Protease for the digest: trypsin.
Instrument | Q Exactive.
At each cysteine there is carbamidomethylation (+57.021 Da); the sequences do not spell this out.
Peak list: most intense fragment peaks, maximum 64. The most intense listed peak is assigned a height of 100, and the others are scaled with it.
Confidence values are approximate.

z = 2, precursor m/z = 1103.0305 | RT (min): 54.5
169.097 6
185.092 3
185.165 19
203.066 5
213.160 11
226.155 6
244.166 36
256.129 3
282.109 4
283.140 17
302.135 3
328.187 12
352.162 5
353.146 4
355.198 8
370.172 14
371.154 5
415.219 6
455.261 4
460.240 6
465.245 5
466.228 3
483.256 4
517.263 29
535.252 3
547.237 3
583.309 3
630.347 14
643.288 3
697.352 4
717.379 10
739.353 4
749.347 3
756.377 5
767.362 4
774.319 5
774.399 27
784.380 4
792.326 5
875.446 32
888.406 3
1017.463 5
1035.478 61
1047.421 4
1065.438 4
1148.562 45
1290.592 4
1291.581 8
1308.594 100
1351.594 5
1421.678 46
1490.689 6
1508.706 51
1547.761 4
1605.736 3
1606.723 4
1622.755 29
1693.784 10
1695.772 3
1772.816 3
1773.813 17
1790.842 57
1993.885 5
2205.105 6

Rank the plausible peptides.
LVDSPANSLCLCTGSLGSEPK (prob. 99%)

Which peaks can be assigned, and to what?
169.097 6 PA internal
185.092 3 SP internal
185.165 19 a2
203.066 5 DS internal
213.160 11 b2
226.155 6 y2-H2O
244.166 36 y2
256.129 3 SPA internal
282.109 4 unassigned
283.140 17 PAN internal
302.135 3 VDS internal
328.187 12 b3
352.162 5 unassigned
353.146 4 unassigned
355.198 8 y3-H2O
370.172 14 SPAN internal
371.154 5 DSPA internal
415.219 6 b4
455.261 4 unassigned
460.240 6 y4
465.245 5 unassigned
466.228 3 unassigned
483.256 4 PANSL internal
517.263 29 y5
535.252 3 unassigned
547.237 3 LCLC internal
583.309 3 b6
630.347 14 y6
643.288 3 PANSLC internal
697.352 4 b7
717.379 10 y7
739.353 4 unassigned
749.347 3 unassigned
756.377 5 unassigned
767.362 4 b8-NH3
774.319 5 unassigned
774.399 27 y8
784.380 4 b8
792.326 5 unassigned
875.446 32 y9
888.406 3 unassigned
1017.463 5 y10-H2O
1035.478 61 y10
1047.421 4 unassigned
1065.438 4 unassigned
1148.562 45 y11
1290.592 4 y12-H2O
1291.581 8 unassigned
1308.594 100 y12
1351.594 5 unassigned
1421.678 46 y13
1490.689 6 y14-H2O
1508.706 51 y14
1547.761 4 unassigned
1605.736 3 y15-NH3
1606.723 4 unassigned
1622.755 29 y15
1693.784 10 y16
1695.772 3 unassigned
1772.816 3 unassigned
1773.813 17 y17-NH3
1790.842 57 y17
1993.885 5 unassigned
2205.105 6 unassigned

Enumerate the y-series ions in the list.
y2, y4, y5, y6, y7, y8, y9, y10, y11, y12, y13, y14, y15, y16 and y17.

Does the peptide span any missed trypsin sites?
No site was missed.

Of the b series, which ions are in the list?
b2, b3, b4, b6, b7 and b8.

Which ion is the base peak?
The peak at m/z 1308.594 belongs to y12, i.e. the last 12 residues (CLCTGSLGSEPK), charge 1+.